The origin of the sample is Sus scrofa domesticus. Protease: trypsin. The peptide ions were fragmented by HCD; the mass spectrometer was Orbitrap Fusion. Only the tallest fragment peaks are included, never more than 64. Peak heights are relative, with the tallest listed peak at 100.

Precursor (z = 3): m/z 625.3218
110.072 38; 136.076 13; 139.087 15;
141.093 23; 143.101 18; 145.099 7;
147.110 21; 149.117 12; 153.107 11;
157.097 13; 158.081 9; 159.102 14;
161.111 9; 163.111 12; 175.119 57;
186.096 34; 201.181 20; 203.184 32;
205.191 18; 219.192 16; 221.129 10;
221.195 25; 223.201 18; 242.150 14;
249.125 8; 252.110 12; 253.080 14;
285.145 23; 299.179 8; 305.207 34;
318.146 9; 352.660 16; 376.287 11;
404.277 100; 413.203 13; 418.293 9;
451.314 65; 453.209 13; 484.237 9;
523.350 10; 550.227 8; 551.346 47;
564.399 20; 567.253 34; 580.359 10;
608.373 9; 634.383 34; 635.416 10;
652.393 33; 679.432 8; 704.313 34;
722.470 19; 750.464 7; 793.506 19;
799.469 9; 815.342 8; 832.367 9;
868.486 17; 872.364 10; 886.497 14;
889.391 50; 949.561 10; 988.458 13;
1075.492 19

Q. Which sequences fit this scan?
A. {"[iTRAQ8plex]-VFTFSVGQHNYDR": "99%"}

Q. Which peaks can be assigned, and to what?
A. y1 at 175.119, y3 at 453.209, y4 at 567.253, y5 at 704.313, y5^2 at 352.660, y6 at 832.367, y7 at 889.391, y8 at 988.458, y9 at 1075.492, b1 at 404.277, b2 at 551.346, b3 at 652.393, b4 at 799.469, b5 at 886.497, y4-NH3 at 550.227, y6-NH3 at 815.342, y7-NH3 at 872.364, b3-H2O at 634.383, b5-H2O at 868.486, a1 at 376.287, a2 at 523.350, internal VG at 157.097, internal FT-CO at 221.129, internal FT at 249.125, internal HN at 252.110, imm(H) at 110.072, imm(Y) at 136.076

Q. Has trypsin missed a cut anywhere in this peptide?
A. None present.

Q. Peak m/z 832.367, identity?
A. The ion y6 gives the peak at m/z 832.367; it corresponds to the last 6 residues (QHNYDR), charge 1+.